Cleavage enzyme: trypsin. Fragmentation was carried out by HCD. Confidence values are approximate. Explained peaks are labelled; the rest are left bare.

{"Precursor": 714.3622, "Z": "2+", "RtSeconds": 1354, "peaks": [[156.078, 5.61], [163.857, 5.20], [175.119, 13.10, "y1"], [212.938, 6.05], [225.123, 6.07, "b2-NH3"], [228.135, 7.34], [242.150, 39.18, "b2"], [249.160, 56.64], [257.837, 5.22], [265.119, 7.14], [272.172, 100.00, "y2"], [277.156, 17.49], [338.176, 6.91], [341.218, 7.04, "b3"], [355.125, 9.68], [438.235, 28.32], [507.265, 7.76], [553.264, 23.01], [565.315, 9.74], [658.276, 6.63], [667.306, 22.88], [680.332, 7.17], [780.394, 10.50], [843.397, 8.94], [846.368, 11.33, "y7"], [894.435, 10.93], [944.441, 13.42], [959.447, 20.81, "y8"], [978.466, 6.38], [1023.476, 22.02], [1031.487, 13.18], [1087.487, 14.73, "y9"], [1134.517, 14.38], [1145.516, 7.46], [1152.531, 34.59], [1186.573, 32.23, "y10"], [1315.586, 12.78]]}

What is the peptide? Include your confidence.
1. IQVQLENESDPR (99%)

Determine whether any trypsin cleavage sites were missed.
Count: 0.

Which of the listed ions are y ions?
y1, y2, y7, y8, y9 and y10.